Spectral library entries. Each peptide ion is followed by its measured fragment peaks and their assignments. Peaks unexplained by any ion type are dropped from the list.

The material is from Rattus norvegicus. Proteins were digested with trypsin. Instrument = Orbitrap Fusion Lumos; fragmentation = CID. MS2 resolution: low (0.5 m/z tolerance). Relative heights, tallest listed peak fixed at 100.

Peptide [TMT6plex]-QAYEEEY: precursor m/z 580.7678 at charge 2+
#1 182.15; 14 (y1)
#2 293.14; 9 (y2-H2O)
#3 311.14; 6 (y2)
#4 422.18; 4 (y3-H2O)
#5 429.28; 4 (b2)
#6 440.12; 6 (y3)
#7 564.30; 9 (a3)
#8 569.15; 10 (y4)
#9 571.74; 44 (prec-H2O 2+)
#10 592.27; 18 (b3)
#11 721.33; 26 (b4)
#12 850.39; 36 (b5)
#13 979.44; 100 (b6)
#14 980.48; 4 (b6 iso1)
Reliability: confident